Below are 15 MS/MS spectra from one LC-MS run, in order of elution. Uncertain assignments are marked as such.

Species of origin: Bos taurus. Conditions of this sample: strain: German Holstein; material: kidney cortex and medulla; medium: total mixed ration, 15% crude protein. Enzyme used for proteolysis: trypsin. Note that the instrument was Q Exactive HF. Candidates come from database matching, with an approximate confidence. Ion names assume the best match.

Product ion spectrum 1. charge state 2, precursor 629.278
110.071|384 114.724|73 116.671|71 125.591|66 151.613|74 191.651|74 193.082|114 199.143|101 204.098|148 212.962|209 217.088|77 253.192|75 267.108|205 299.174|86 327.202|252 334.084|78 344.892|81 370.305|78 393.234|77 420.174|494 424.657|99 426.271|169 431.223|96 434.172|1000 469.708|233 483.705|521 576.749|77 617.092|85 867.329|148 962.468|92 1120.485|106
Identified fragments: {"434.172": "b7²⁺", "483.705": "b8²⁺", "110.071": "imm(H)", "267.108": "b2", "867.329": "b7", "193.082": "y2", "1120.485": "y10", "199.143": "internal VV", "576.749": "b10²⁺"}
Candidate peptides: {"HETW(+31.99)SGHVVSS": 0.85}

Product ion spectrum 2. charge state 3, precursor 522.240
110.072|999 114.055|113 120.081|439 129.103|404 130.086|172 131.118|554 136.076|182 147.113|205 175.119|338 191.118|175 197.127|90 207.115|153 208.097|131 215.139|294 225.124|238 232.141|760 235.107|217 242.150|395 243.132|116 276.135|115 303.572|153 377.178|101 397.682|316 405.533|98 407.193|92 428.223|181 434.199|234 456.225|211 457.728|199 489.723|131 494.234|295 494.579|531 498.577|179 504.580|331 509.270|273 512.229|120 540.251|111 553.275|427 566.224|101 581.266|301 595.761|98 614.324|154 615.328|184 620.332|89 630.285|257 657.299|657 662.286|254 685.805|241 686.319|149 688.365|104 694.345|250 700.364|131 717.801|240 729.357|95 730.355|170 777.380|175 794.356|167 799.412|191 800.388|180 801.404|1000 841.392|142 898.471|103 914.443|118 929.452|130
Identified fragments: {"110.072": "imm(H)", "120.081": "imm(F)", "242.150": "b2", "175.119": "y1", "581.266": "y5", "630.285": "y11-CH4SO²⁺", "662.286": "y11²⁺", "694.345": "y6", "717.801": "y12-NH3²⁺", "225.124": "b2-NH3", "434.199": "y4", "457.728": "y8-CH4SO²⁺", "841.392": "y7", "489.723": "y8²⁺", "914.443": "y8-CH4SO", "540.251": "y9²⁺", "377.178": "y3", "595.761": "y10-H2O²⁺"}
Candidate peptides: {"LQDETHM(+15.99)LFGSDR": 0.99}

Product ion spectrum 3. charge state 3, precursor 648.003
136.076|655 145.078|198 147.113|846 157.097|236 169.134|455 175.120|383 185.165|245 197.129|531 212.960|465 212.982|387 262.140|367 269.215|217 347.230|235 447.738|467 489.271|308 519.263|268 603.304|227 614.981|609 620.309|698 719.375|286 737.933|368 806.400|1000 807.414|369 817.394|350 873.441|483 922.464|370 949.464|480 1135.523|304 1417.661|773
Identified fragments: {"806.400": "y7", "147.113": "y1", "1417.661": "y13", "620.309": "y5", "614.981": "y17³⁺", "197.129": "b2", "873.441": "y16²⁺", "949.464": "y8", "169.134": "a2", "262.140": "y2", "489.271": "y4", "1135.523": "y10", "719.375": "y6"}
Candidate peptides: {"VPSIKPNAGEE(+14.02)SVMNLDK": 0.85}

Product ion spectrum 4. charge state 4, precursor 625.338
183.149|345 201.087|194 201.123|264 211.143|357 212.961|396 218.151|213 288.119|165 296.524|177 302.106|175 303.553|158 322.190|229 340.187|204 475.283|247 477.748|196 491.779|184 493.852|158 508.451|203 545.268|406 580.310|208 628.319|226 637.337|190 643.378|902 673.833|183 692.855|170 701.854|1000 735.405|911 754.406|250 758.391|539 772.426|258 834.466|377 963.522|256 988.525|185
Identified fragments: {"701.854": "b13²⁺", "643.378": "y7", "758.391": "b14²⁺", "211.143": "internal LP", "183.149": "internal LP-CO", "201.123": "y2-NH3", "772.426": "y8", "754.406": "y8-H2O", "475.283": "y5", "322.190": "y7²⁺", "628.319": "b12-H2O²⁺", "218.151": "y2", "340.187": "internal ELP", "637.337": "b12²⁺", "491.779": "y10²⁺", "692.855": "b13-H2O²⁺"}
Candidate peptides: {"KPSALQHPDTPTELPLEPAGSLAK with an M+1 precursor": 0.90}

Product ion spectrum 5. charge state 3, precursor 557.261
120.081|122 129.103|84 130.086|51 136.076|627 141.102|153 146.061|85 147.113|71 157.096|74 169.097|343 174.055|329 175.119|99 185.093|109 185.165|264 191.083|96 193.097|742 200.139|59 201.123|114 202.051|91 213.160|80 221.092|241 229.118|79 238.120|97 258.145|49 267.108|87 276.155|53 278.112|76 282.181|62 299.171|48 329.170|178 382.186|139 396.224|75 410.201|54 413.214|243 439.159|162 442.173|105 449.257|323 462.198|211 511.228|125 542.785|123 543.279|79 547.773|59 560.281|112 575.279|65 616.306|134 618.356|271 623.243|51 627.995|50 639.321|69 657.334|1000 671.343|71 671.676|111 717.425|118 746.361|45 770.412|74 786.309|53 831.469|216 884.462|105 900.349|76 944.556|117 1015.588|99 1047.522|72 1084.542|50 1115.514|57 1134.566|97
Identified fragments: {"657.334": "y5", "193.097": "a2", "136.076": "imm(Y)", "413.214": "y3", "221.092": "b2", "462.198": "internal PSYN", "329.170": "y5²⁺", "439.159": "b3", "382.186": "internal PFH", "616.306": "y10²⁺", "511.228": "internal PFHE", "120.081": "imm(F)", "560.281": "y4", "185.093": "internal PS", "884.462": "y7", "1134.566": "y9", "267.108": "internal HE", "129.103": "y1-H2O", "900.349": "b7", "278.112": "internal YN", "770.412": "y6", "157.096": "internal PS-CO", "1047.522": "y8", "147.113": "y1", "639.321": "y5-H2O", "575.279": "internal PSYNI", "276.155": "y2", "786.309": "b6", "130.086": "y1-NH3", "623.243": "b5", "258.145": "y2-H2O"}
Candidate peptides: {"GYW(+31.99)PSYNIPFHEK": 0.90}

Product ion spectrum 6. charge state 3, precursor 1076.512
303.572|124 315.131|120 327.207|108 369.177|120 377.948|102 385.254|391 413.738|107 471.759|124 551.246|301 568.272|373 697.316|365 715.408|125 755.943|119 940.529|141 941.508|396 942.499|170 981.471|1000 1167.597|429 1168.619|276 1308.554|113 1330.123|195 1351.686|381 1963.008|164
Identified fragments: {"981.471": "y19²⁺", "1167.597": "y11", "941.508": "y9", "385.254": "y3", "1351.686": "y13", "568.272": "b6", "697.316": "internal PEVENQ", "551.246": "b6-NH3", "715.408": "y7", "315.131": "b3"}
Candidate peptides: {"EANPGVPEVENQPPAGC(+71.04)NPSPEPEGSSVPLR with an M+2 precursor": 0.80, "EANPGVPEVEN(+0.98)QPPAGC(+71.04)NPSPEPEGSSVPLR with an M+1 precursor": 0.10}

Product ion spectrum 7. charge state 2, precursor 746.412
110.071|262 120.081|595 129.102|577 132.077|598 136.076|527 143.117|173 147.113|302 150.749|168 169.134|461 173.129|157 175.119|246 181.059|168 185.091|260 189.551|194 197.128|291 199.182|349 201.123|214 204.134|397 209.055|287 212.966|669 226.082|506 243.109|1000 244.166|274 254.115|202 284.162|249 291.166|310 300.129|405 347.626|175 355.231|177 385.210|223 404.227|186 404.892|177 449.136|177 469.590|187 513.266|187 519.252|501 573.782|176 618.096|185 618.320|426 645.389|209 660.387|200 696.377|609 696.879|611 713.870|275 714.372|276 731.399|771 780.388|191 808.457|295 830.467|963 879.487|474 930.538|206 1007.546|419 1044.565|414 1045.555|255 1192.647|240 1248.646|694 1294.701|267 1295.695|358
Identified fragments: {"696.879": "y13²⁺ 13C", "696.377": "y13²⁺", "129.102": "y1-H2O", "136.076": "imm(Y)", "879.487": "y8", "169.134": "a2", "1007.546": "y9", "204.134": "y2", "1295.695": "y12 13C", "291.166": "y3", "147.113": "y1", "808.457": "y7", "197.128": "b2", "1294.701": "y12", "284.162": "b3", "385.210": "internal PSSL", "645.389": "y6", "513.266": "internal PSSLQ", "355.231": "internal LQL"}
Candidate peptides: {"VPSSLQAYLQLSGK with an M+1 precursor": 0.99}

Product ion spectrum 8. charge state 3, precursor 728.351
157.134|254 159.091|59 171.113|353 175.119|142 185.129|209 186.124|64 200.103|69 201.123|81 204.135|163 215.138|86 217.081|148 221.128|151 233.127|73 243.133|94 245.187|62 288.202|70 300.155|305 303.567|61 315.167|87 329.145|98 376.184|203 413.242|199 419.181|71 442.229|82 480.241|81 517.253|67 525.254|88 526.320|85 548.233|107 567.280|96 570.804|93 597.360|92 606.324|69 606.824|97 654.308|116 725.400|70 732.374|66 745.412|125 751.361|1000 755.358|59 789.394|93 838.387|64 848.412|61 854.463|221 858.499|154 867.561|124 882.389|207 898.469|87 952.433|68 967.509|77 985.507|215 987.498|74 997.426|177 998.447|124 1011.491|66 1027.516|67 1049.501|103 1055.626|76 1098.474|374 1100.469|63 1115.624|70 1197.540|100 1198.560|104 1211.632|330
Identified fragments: {"751.361": "y7", "1098.474": "y10", "171.113": "b2", "300.155": "b3", "157.134": "internal LA-CO", "854.463": "b8", "985.507": "b9", "185.129": "internal LA", "882.389": "y8", "376.184": "y7²⁺", "413.242": "b4", "997.426": "y9", "204.135": "y2", "217.081": "internal TD", "654.308": "y6", "548.233": "internal PSSFE", "1197.540": "y11", "329.145": "internal AQE", "567.280": "y5", "243.133": "internal EI", "597.360": "b6", "315.167": "y3-H2O", "215.138": "internal EI-CO", "526.320": "b5", "442.229": "internal LAQE", "480.241": "y4", "201.123": "internal VT", "200.103": "internal AQ", "186.124": "y2-H2O"}
Candidate peptides: {"AVEILAQEMVTDMPSSFEGK with an M+1 precursor": 0.99}

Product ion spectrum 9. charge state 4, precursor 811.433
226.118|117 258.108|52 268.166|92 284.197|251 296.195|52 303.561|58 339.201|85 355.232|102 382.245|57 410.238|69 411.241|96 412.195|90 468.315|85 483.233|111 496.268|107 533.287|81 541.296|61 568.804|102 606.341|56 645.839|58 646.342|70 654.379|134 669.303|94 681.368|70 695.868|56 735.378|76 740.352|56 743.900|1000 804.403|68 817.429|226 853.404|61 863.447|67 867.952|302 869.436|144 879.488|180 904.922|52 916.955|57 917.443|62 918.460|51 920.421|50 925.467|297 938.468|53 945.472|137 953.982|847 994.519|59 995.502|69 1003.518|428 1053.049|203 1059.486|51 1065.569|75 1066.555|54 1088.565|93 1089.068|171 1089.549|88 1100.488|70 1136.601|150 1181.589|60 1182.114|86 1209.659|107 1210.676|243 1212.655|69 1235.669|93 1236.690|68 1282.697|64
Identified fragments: {"743.900": "y13²⁺", "953.982": "y17²⁺", "1003.518": "y18²⁺", "867.952": "y15²⁺", "925.467": "y16²⁺", "284.197": "b3", "817.429": "y14²⁺", "1053.049": "y19²⁺", "879.488": "b9", "1089.068": "y20²⁺ 13C", "1136.601": "b11", "945.472": "y17-NH3²⁺", "654.379": "b7", "226.118": "internal PQ", "483.233": "internal PQWA", "496.268": "y13³⁺", "1235.669": "b12", "1088.565": "y20²⁺", "412.195": "internal PQW", "468.315": "b5", "735.378": "y13-NH3²⁺", "1065.569": "b10", "646.342": "y11²⁺ 13C", "681.368": "internal PQWAVV", "1181.589": "y21²⁺", "994.519": "y18-H2O²⁺", "645.839": "y11²⁺", "916.955": "y16-NH3²⁺", "258.108": "internal AGE"}
Candidate peptides: {"VLALAGEPQWAVVGDTFPVGC(+71.04)RPQASVVFR with an M+2 precursor": 0.90}

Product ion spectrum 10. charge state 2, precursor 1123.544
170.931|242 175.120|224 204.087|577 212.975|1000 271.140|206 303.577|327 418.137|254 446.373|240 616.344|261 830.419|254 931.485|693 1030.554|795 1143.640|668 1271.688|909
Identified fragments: {"1271.688": "y11", "1030.554": "y9", "931.485": "y8", "1143.640": "y10", "616.344": "y5", "418.137": "internal C(+71.04)QD", "175.120": "y1", "271.140": "b3"}
Candidate peptides: {"GNVC(+71.04)QDC(+71.04)IQLVTDVQEALR": 0.90}

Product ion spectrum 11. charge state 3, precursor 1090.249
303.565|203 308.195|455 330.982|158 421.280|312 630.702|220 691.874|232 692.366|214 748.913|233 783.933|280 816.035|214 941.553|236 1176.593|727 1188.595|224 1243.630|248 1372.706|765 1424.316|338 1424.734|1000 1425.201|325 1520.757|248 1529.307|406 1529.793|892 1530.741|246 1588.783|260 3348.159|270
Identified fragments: {"1424.734": "y26²⁺", "1529.793": "y28²⁺", "1372.706": "y12", "1176.593": "y10", "308.195": "b3", "421.280": "b4", "1588.783": "y14", "748.913": "b14²⁺"}
Candidate peptides: {"LPPLPSLTSQ(+0.98)PHQVLASEPVPFSDLQQVSR": 0.30, "LPPLPSLTSQPHQ(+0.98)VLASEPVPFSDLQQVSR": 0.20}

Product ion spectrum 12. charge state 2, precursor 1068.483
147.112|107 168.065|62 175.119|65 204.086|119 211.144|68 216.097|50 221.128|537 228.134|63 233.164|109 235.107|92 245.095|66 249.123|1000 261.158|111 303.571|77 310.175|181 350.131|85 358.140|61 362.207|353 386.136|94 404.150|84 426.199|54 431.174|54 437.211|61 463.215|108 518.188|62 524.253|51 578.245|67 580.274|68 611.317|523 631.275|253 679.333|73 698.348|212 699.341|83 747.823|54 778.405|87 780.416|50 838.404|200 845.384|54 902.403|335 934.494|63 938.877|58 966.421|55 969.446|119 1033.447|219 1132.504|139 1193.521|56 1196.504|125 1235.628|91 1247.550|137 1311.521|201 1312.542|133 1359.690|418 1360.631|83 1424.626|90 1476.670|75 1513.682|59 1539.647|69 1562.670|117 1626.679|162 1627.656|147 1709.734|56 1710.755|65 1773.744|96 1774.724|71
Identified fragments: {"249.123": "b2", "221.128": "a2", "611.317": "y5", "362.207": "b3", "902.403": "y8", "1033.447": "y9", "698.348": "y6", "838.404": "y8-CH4SO", "310.175": "y2", "1626.679": "y14", "1132.504": "y10-CH4SO", "1196.504": "y10", "969.446": "y9-CH4SO", "1562.670": "y14-CH4SO", "261.158": "internal FI", "233.164": "internal FI-CO", "463.215": "internal IFSD", "147.112": "y1", "1773.744": "y15", "235.107": "internal FS", "1424.626": "y12", "1539.647": "y13", "845.384": "y7", "431.174": "internal SDLD"}
Candidate peptides: {"TFIFSDLDYMGM(+15.99)SPGFYK with an M+1 precursor": 0.99}

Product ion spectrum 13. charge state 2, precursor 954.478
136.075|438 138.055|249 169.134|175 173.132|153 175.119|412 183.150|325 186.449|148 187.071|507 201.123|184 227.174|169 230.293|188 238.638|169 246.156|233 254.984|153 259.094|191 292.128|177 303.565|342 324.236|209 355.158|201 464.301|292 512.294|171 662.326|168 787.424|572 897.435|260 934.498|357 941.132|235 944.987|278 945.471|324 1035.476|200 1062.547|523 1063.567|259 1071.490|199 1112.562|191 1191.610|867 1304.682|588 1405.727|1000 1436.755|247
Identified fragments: {"1405.727": "y12", "1191.610": "y10", "1304.682": "y11", "787.424": "y7", "1062.547": "y9", "187.071": "b2", "175.119": "y1", "934.498": "y8", "246.156": "y2", "259.094": "internal EE", "201.123": "internal VT", "227.174": "internal LL"}
Candidate peptides: {"GEESVTLEQFGELLEAR with an M+1 precursor": 0.99}

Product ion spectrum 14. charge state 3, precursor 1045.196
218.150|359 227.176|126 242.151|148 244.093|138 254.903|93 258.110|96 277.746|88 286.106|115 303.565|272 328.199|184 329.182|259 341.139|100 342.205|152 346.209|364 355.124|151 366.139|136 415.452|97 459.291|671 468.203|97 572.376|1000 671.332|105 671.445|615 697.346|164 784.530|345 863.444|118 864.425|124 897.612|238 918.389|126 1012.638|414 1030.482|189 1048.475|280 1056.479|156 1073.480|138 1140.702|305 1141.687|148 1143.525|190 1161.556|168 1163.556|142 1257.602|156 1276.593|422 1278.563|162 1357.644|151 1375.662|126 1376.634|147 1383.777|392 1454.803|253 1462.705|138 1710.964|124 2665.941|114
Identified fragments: {"572.376": "y5", "459.291": "y4", "671.445": "y6", "1276.593": "b13", "1012.638": "y9", "1383.777": "y12", "346.209": "y3", "218.150": "y2", "784.530": "y7", "1140.702": "y10", "1048.475": "b11", "329.182": "y3-NH3", "1454.803": "y13", "897.612": "y8", "1030.482": "b11-H2O", "328.199": "y3-H2O", "1161.556": "b12", "342.205": "internal LLD", "1357.644": "b14-H2O", "242.151": "internal LQ", "244.093": "internal DQ", "1462.705": "b15", "227.176": "internal LL", "1375.662": "b14"}
Candidate peptides: {"LSDSTTGADSLLDVSSEADQQDLLVLLQAK with an M+1 precursor": 0.99}

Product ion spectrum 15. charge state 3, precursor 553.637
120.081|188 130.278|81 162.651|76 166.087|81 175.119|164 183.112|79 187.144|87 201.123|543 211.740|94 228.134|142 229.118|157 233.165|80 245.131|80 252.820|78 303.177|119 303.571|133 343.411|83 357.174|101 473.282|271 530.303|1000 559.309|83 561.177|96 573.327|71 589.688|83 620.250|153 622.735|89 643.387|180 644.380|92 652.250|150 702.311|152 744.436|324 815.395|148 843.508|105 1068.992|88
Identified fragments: {"530.303": "y6", "201.123": "a2", "744.436": "y8", "473.282": "y5", "643.387": "y7", "175.119": "y1", "229.118": "b2", "702.311": "b6", "815.395": "b7", "228.134": "internal QV", "303.177": "y3", "843.508": "y9", "357.174": "b3", "245.131": "internal MI"}
Candidate peptides: {"DLQVDMIVTLGGLAGR with an M+1 precursor": 0.99}